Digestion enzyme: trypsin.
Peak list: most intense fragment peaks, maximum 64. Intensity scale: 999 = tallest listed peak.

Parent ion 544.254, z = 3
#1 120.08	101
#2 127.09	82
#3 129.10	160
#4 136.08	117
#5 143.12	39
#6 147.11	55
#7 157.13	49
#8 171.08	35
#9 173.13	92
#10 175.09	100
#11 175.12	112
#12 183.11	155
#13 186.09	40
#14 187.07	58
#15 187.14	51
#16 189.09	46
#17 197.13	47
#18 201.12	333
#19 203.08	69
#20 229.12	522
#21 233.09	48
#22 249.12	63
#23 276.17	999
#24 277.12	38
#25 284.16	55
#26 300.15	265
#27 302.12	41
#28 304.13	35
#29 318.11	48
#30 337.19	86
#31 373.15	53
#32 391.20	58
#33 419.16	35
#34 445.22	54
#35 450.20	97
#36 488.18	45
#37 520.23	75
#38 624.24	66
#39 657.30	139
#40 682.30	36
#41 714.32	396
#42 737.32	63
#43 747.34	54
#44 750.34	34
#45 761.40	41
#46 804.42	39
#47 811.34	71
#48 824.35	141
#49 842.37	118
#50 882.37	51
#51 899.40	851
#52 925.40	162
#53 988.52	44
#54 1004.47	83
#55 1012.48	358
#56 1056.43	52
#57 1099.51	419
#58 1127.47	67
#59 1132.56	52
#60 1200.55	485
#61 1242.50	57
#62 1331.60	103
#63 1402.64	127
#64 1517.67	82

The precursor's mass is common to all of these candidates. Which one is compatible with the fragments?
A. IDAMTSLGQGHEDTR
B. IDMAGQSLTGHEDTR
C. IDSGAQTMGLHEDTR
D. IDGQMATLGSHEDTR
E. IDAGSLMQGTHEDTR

Candidate A. Matched b and y ion counts: 17 for A, 10 for B, 8 for C, 8 for D and 10 for E.

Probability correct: 0.99
Interpreted peaks: 276.17 -> y2+, 899.40 -> y8+, 229.12 -> b2+, 1200.55 -> y11+, 1099.51 -> y10+, 714.32 -> y6+, 1012.48 -> y9+, 201.12 -> a2+, 300.15 -> b3+, 824.35 -> y7-H2O+, 657.30 -> y5+, 1402.64 -> y13+, 842.37 -> y7+, 175.12 -> y1+, 1331.60 -> y12+, 175.09 -> AM-CO internal, 450.20 -> y8++, 1517.67 -> y14+, 520.23 -> y4+, 203.08 -> AM internal, 187.07 -> DA internal, 391.20 -> y3+, 882.37 -> y8-NH3+, 233.09 -> MT internal, 318.11 -> DAM internal, 189.09 -> TS internal, 186.09 -> GQ internal, 304.13 -> AMT internal, 171.08 -> TS-H2O internal, 419.16 -> DAMT internal, 750.34 -> y14-H2O++